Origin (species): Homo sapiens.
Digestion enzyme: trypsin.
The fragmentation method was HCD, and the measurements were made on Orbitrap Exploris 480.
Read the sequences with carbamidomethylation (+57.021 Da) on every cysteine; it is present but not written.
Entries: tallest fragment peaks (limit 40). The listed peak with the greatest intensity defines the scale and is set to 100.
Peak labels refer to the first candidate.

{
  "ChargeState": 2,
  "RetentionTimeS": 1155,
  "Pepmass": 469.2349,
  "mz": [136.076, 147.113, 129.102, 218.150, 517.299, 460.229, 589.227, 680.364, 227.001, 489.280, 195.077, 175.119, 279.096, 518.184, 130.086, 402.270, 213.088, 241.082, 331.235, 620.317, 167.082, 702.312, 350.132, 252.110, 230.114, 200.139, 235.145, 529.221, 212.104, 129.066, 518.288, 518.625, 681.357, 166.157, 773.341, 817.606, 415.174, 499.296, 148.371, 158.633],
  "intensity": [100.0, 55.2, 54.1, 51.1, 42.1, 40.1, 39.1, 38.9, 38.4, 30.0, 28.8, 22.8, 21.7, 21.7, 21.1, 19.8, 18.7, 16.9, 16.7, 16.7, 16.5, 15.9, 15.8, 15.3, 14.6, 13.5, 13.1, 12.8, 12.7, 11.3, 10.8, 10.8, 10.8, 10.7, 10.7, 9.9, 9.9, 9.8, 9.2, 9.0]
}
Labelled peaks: y1 at 147.113; y2 at 218.150; y3 at 331.235; y4 at 402.270; y5 at 517.299; y6 at 680.364; y1-H2O at 129.102; y1-NH3 at 130.086; y2-H2O at 200.139; b2-NH3 at 241.082; b4-H2O at 518.184; b5-H2O at 589.227; b6-H2O at 702.312; b7-H2O at 773.341; a2 at 230.114; precursor-H2O^2+ at 460.229; int YD at 279.096; imm(Y) at 136.076
Putative peptide: QEYDALAK
Conf.: confident
Alternatives: none close
Mods: none
Share of listed intensity explained: 63%
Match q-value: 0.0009
Source protein: THO complex subunit 7 (THOC7, Q6I9Y2)
Measured neutral mass: 936.455 Da